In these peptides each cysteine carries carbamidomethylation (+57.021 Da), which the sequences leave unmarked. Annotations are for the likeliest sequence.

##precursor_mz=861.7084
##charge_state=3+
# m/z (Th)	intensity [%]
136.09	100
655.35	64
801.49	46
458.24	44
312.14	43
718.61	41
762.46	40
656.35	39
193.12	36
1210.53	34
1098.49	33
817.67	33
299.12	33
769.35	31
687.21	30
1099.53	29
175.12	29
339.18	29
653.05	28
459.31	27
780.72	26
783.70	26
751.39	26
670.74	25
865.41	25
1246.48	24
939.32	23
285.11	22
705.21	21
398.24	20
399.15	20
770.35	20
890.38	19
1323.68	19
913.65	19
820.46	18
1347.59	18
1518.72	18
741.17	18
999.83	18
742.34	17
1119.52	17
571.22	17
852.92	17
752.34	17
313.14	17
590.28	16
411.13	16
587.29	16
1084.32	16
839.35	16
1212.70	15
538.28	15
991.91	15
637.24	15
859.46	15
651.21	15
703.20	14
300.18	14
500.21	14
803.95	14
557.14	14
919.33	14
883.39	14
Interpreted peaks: 136.09 (Y immonium) | 175.12 (y_1) | 193.12 (a_2) | 312.14 (y_2) | 411.13 (y_3) | 637.24 (y_5-H2O) | 655.35 (y_5) | 705.21 (y_18(3+)) | 751.39 (y_6-H2O) | 769.35 (y_6) | 770.35 (y_6 M+1) | 839.35 (y_14(2+)) | 865.41 (y_7-H2O) | 883.39 (y_7) | 999.83 (y_17(2+)) | 1098.49 (y_9)
Call: GYYSNYTGCGNTFNTNNPFVHR
Assignment confidence: 90%
PTMs: only the fixed ones; Formula: C113H155N33O36S; Monoisotopic mass: 2582.1033 Da; Error: +0.0 ppm; From protein: Glycogen debranching enzyme GlgX (Tery_1895, Q114C4); Position in protein: 300-321; Taxon: Trichodesmium erythraeum; Neutral mass: 2582.103 Da

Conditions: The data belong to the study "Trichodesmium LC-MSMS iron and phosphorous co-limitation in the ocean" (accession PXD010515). Origin (species): Trichodesmium erythraeum IMS101. Conditions of this sample: strain: IMS101. Digestion enzyme: trypsin. Which instrument? Orbitrap Fusion. Low-resolution MS/MS; allow 0.5 m/z on fragment masses.